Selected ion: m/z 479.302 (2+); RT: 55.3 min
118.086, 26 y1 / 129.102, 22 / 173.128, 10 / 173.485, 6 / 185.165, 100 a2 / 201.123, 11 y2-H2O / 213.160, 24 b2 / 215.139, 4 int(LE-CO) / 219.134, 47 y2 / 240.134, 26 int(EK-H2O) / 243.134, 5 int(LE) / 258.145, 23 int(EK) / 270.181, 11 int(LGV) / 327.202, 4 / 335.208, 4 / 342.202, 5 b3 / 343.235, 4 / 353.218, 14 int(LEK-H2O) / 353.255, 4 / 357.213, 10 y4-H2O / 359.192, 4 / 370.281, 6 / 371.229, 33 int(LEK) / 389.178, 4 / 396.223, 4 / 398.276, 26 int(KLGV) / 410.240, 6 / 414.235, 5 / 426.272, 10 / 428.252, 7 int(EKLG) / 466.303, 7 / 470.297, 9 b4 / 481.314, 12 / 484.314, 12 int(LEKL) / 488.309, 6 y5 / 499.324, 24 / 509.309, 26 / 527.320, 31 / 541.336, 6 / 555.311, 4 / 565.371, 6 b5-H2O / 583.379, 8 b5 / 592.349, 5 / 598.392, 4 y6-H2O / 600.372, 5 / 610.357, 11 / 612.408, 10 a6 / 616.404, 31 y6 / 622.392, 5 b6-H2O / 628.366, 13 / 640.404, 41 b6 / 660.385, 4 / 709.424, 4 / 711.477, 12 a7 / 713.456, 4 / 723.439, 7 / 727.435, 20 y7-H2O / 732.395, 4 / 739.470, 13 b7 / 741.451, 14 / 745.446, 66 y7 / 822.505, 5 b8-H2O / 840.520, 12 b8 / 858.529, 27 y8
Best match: VLEKLGVTV
Assignment confidence: firm, 99%
Not ruled out: none
Mods: none
Molecular formula: C44H80N10O13
Theoretical neutral mass: 956.5906 Da
Share of listed intensity explained: 71%
Bonds covered: 8 of 8
Protein: Actin-related protein 2 (ACTR2, P61160)
Organism: Homo sapiens

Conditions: This one is from Homo sapiens. Experimental condition: run type: fraction series; strain: SK-N-MC expressing HLA-A*02:01; material: cells; health: Ewing sarcoma; treatment: untreated; extract: HLA class I peptides (bb7.2 immunoprecipitation); fraction: 9. The peptides were analyzed without enzymatic digestion. The spectra were recorded on Orbitrap Fusion.